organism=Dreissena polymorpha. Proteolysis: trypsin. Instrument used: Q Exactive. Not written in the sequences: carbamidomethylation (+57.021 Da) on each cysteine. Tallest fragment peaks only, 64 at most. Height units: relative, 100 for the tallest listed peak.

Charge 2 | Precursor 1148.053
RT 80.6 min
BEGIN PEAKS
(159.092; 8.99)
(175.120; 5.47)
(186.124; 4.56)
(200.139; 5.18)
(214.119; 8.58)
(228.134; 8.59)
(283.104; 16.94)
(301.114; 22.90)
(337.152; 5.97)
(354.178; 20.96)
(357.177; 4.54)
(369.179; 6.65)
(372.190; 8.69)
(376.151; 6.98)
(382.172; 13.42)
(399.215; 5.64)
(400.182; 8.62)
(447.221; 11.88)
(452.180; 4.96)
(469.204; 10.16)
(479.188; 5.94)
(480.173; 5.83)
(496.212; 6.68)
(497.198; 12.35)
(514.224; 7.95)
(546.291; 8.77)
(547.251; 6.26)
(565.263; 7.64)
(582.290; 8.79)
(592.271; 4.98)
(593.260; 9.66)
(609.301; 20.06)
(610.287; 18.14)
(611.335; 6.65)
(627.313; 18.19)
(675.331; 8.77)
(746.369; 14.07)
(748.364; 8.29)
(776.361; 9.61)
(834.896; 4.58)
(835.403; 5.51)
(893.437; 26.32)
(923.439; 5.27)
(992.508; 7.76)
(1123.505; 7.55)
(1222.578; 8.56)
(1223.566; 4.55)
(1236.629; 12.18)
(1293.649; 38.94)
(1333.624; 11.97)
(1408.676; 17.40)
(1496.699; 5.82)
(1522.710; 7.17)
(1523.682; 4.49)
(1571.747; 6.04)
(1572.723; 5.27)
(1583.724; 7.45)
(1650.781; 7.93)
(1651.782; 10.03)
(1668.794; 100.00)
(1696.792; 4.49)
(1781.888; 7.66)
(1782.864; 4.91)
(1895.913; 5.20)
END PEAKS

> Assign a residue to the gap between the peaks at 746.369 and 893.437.
gap=147.068; residue=phenylalanine (F); residue mass=147.068

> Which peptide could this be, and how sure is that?
- EGNVNLPYDGPFVFAEVNADK [0.99]

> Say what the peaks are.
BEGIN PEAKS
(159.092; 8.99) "?"
(175.120; 5.47) "?"
(186.124; 4.56) "internal NV-CO"
(200.139; 5.18) "internal NL-CO"
(214.119; 8.58) "internal NV"
(228.134; 8.59) "internal NL"
(283.104; 16.94) "b3-H2O"
(301.114; 22.90) "b3"
(337.152; 5.97) "?"
(354.178; 20.96) "?"
(357.177; 4.54) "?"
(369.179; 6.65) "?"
(372.190; 8.69) "a4"
(376.151; 6.98) "internal PYD"
(382.172; 13.42) "b4-H2O"
(399.215; 5.64) "?"
(400.182; 8.62) "b4"
(447.221; 11.88) "y4"
(452.180; 4.96) "?"
(469.204; 10.16) "?"
(479.188; 5.94) "?"
(480.173; 5.83) "?"
(496.212; 6.68) "b5-H2O"
(497.198; 12.35) "b5-NH3"
(514.224; 7.95) "b5"
(546.291; 8.77) "y5"
(547.251; 6.26) "?"
(565.263; 7.64) "?"
(582.290; 8.79) "?"
(592.271; 4.98) "?"
(593.260; 9.66) "?"
(609.301; 20.06) "b6-H2O"
(610.287; 18.14) "b6-NH3"
(611.335; 6.65) "?"
(627.313; 18.19) "b6"
(675.331; 8.77) "y6"
(746.369; 14.07) "y7"
(748.364; 8.29) "?"
(776.361; 9.61) "?"
(834.896; 4.58) "y15 2+"
(835.403; 5.51) "y15 2+ iso1"
(893.437; 26.32) "y8"
(923.439; 5.27) "?"
(992.508; 7.76) "y9"
(1123.505; 7.55) "?"
(1222.578; 8.56) "?"
(1223.566; 4.55) "?"
(1236.629; 12.18) "y11"
(1293.649; 38.94) "y12"
(1333.624; 11.97) "?"
(1408.676; 17.40) "y13"
(1496.699; 5.82) "?"
(1522.710; 7.17) "?"
(1523.682; 4.49) "?"
(1571.747; 6.04) "y14"
(1572.723; 5.27) "?"
(1583.724; 7.45) "?"
(1650.781; 7.93) "y15-H2O"
(1651.782; 10.03) "y15-NH3"
(1668.794; 100.00) "y15"
(1696.792; 4.49) "?"
(1781.888; 7.66) "y16"
(1782.864; 4.91) "?"
(1895.913; 5.20) "y17"
END PEAKS

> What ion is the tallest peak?
Ion y15 is the peak at m/z 1668.794: the last 15 residues (PYDGPFVFAEVNADK), charge 1+.

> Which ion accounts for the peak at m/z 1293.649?
The peak at m/z 1293.649 is y12: the last 12 residues (GPFVFAEVNADK), charge 1+.

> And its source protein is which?
Transglutaminase-like domain-containing protein (DPMN_092278, A0A9D4L232), residues 455 to 475; number of other genes with the same peptide: 1.